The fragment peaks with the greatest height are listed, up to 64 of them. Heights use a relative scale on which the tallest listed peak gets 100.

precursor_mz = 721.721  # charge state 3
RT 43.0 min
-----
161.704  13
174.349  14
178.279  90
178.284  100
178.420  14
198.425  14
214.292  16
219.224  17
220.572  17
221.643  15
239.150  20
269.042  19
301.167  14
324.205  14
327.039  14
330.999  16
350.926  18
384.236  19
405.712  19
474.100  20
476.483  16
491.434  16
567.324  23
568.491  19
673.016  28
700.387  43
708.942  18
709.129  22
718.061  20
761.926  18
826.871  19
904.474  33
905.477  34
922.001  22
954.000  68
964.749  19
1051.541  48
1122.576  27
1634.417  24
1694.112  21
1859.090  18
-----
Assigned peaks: {"b2-H2O": 239.150, "b7-NH3++": 405.712, "b5": 567.324, "precursor-CH4SO+++": 700.387, "y8": 904.474, "y16++": 905.477, "y17-CH4SO++": 922.001, "y17++": 954.000, "y9": 1051.541, "y10": 1122.576}
Candidate: KQPNVIM[+15.9949]LTAFGQEDVTKK
Confidence: good
Mods: oxidation on M7; Chemical formula: C95H159N25O30S; Explained intensity: 32%; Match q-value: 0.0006; Organism: Bacillus subtilis

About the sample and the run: The sample under study is from Bacillus subtilis subsp. subtilis str. 168. Cells crosslinked in suspension with DSSO, lysed; soluble proteome fractionated by protein SEC into pools; tryptic digestion; crosslinked peptides enriched by SCX and separated by peptide SEC; Orbitrap Fusion Lumos or Q Exactive HF LC-MS/MS. Conditions of this sample: strain: 168; material: cells, soluble proteome; treatment: in-cell crosslinking with DSSO; extract: crosslinked peptides enriched by cation exchange and size exclusion chromatography. Proteolysis was carried out with trypsin. What were the spectra measured on? Orbitrap Fusion Lumos.